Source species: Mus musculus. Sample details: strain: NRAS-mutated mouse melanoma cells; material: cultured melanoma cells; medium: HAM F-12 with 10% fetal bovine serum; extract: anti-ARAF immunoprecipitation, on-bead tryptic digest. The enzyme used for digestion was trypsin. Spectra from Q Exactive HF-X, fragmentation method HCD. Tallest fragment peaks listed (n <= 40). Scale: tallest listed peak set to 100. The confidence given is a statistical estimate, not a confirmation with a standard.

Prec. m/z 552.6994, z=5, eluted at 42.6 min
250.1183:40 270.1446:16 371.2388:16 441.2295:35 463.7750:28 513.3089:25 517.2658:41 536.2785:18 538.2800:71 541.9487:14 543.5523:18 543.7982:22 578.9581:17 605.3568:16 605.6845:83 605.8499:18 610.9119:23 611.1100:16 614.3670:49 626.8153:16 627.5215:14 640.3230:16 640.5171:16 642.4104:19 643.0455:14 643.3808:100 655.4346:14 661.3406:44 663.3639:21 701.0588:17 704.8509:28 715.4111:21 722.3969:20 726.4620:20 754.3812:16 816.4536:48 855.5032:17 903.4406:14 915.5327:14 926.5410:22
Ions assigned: 371.2388 is y3 | 726.4620 is y7 | 855.5032 is y8 | 926.5410 is y9 | 463.7750 is y9++ | 513.3089 is y10++ | 605.8499 is y12++ | 663.3639 is y13++ | 661.3406 is b10++ | 441.2295 is b10+++ | 517.2658 is b12+++ | 536.2785 is b13+++ | 578.9581 is b14+++ | 754.3812 is b20+++
Possible identities: {"RYRPRDYTVNLDGQVAEAGVKPVR": 0.90}
Formula: C120H195N39O36; Calculated mass: 2758.4627 Da; Mass error: -0.8 ppm; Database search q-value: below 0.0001; From protein: Mediator of RNA polymerase II transcription subunit 26 (Med26, Q7TN02); Residues the ladder does not order: R1-N10, A18-V20, P22-R24